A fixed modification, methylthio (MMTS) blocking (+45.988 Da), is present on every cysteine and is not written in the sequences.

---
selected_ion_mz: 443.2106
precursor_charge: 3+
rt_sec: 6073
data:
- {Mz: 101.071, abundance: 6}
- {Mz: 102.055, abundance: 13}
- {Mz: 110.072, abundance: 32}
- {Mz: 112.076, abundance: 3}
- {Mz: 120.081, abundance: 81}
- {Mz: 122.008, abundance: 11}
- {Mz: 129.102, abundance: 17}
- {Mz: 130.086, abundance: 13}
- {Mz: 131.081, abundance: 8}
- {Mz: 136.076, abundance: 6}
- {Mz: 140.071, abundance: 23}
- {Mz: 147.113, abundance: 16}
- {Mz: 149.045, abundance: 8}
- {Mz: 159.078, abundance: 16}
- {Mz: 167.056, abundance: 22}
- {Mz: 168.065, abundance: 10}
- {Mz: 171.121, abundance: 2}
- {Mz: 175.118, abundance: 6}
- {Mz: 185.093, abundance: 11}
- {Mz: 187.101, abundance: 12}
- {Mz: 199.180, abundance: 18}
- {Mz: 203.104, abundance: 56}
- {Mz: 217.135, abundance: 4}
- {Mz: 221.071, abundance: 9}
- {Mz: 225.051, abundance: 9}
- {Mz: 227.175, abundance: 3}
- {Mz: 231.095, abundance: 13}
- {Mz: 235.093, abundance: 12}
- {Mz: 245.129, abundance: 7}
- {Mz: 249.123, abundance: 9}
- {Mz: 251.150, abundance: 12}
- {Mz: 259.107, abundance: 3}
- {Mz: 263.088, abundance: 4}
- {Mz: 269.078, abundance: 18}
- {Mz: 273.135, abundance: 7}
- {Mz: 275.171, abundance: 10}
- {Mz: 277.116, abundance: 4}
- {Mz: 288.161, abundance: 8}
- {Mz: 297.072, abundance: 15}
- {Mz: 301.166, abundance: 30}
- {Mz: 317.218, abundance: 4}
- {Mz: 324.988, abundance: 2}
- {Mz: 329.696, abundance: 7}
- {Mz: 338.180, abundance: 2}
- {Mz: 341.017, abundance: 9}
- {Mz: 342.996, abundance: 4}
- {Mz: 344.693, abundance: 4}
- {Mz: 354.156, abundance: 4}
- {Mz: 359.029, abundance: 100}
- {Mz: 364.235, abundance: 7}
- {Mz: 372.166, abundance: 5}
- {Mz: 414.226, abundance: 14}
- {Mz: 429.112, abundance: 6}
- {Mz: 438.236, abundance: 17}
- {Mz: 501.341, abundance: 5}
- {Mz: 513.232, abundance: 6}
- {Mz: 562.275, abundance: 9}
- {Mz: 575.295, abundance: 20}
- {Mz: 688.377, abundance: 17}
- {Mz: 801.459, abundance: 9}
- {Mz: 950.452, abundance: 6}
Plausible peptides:
- TEFCILHYAGK [0.99]
Modified residues: only the fixed ones; Chemical formula: C60H90N14O16S2; Error: -0.1 ppm; Intensity explained: 42%; Protein: Myosin-11 (MYH11, P10587); Position in protein: 579-589; Protein's organism: Gallus gallus; Residues the ladder does not order: T1-E2, A9-G10
Annotated peaks: {"102.06": "imm. E", "110.07": "imm. H", "120.08": "imm. F", "129.10": "y_1-H2O", "130.09": "y_1-NH3", "136.08": "imm. Y", "147.11": "y_1", "203.10": "a_2", "231.10": "b_2", "275.17": "y_3", "344.69": "y_6(2+)", "364.24": "internal ILH", "372.17": "internal HYA", "438.24": "y_4", "513.23": "internal CILH", "575.30": "y_5", "688.38": "y_6", "801.46": "y_7", "950.45": "y_8"}

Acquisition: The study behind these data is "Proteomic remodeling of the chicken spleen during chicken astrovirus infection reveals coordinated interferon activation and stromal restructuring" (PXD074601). Material from Gallus gallus was analysed. Recorded for this sample: strain: specific-pathogen-free White Leghorn; material: spleen; time: 4 days post-infection. Protease used: trypsin. The mass spectrometer was Q Exactive.